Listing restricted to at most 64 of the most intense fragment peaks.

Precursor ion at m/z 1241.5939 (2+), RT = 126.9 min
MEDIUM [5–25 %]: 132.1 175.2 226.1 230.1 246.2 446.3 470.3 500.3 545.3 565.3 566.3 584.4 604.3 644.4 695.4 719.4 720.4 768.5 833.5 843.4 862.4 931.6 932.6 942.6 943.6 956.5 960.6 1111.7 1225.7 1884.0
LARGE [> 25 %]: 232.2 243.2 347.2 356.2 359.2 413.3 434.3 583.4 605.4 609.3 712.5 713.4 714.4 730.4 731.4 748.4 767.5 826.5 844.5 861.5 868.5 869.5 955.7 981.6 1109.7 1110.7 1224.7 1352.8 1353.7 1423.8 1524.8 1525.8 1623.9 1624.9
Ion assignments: 175.2 y1; 232.2 y2; 347.2 y3; 434.3 y4; 604.3 y6; 719.4 y7; 230.1 b2; 359.2 b3; 545.3 b4; 644.4 b5; 960.6 y19-H2O²⁺; 931.6 y9 or b8
Ranking:
1) TQEWVTQ(deam)GLSEAGYVIDAVSDGR, 30%
2) anything else, 70%

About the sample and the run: The sample was digested using trypsin. The measurements used Orbitrap Fusion as the mass spectrometer and HCD for fragmentation. Fragments were measured at unit resolution, so match them within 0.5 m/z.